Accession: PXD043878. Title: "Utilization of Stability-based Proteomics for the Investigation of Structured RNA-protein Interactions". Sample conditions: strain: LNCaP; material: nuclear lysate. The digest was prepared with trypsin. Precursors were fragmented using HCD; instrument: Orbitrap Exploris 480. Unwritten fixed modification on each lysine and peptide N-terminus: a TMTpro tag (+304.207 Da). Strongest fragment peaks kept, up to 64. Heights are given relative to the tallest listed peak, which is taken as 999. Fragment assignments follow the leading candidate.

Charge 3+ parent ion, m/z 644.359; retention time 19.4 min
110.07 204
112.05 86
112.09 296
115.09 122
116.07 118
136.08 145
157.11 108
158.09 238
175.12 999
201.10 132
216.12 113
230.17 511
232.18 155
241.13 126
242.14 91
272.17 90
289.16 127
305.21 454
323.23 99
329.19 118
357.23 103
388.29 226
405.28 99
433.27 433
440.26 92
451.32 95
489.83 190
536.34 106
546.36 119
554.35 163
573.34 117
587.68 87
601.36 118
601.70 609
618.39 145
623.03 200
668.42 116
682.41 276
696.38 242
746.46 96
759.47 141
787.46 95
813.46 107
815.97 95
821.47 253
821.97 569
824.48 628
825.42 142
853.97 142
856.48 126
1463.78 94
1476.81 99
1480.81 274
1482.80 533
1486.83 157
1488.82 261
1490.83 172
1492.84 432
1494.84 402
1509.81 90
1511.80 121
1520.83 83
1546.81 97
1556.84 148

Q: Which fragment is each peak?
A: 175.12 y1, 433.27 b1, 546.36 b2, 489.83 b3^2, 554.35 b4^2, 618.39 b5^2, 682.41 b6^2, 157.11 y1-18, 158.09 y1-17, 357.23 y3-64, 1480.81 y9-18, 1492.84 b7-18, 405.28 a1, 623.03 precursor-64^3, 112.09 Imm-R-17, 305.21 whole tag

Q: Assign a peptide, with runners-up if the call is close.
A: QLKEQQM[Oxidation]VM[Oxidation]R, probability 99%

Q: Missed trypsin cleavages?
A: The enzyme failed to cut after K3, giving a count of 1.